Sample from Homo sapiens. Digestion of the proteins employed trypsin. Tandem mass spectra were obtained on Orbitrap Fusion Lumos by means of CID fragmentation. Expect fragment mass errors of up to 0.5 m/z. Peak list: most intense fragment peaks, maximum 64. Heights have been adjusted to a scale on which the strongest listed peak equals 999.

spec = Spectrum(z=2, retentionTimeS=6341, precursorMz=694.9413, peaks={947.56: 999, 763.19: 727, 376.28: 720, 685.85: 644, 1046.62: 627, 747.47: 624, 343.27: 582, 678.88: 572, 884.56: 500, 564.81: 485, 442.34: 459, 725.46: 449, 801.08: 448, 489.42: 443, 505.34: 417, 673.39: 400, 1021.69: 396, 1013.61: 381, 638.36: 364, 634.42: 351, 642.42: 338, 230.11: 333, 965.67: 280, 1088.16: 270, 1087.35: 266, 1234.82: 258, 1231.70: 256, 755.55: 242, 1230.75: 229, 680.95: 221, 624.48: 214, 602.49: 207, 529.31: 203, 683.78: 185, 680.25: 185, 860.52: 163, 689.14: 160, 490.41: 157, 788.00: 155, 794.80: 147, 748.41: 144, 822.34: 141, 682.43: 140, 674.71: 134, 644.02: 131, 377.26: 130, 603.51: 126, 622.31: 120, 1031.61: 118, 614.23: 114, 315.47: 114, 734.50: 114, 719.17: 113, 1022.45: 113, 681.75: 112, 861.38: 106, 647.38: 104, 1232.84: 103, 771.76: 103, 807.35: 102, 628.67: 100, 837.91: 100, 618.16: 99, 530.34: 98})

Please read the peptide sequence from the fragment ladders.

Precursor neutral mass is 1387.868 Da (m/z 694.9413, charge state 2+).

We read the y series from the C-terminus, starting from water plus a proton (19.018):
y1 376.28: +357.26 = K(+229.16)
y2 505.34: +129.06 = E
y3 634.42: +129.08 = E
y4 747.47: +113.05 = L/I
y5 860.52: +113.05 = L/I
y6 947.56: +87.04 = S
y7 1046.62: +99.06 = V
What remains between the final y ion and the whole peptide (MH+)? 342.26 = L/I with the terminal +229.16

b series, N-terminal end first, starting from the mass of a proton (1.007):
b1 343.27: +342.26 = L/I with the terminal +229.16
b2 442.34: +99.07 = V
b3 529.31: +86.97 = S
b4 642.42: +113.11 = L/I
b5 755.55: +113.13 = L/I
b6 884.56: +129.01 = E
b7 1013.61: +129.05 = E
MH+ minus water minus the last b ion: 357.25 = K(+229.16)

The matching peptide is [TMT6plex]-LVSILEEK[TMT6plex]; 1387.869 Da is its calculated mass. Caveat: nothing in these steps tells L from I.

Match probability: 99%
Peaks accounted for: 343.27 = b1 | 376.28 = y1 | 377.26 = y1 M+1 | 442.34 = b2 | 505.34 = y2 | 529.31 = b3 | 624.48 = b4-H2O | 634.42 = y3 | 642.42 = b4 | 685.85 = prec-H2O++ | 747.47 = y4 | 748.41 = y4 M+1 | 755.55 = b5 | 860.52 = y5 | 861.38 = y5 M+1 | 884.56 = b6 | 947.56 = y6 | 1013.61 = b7 | 1046.62 = y7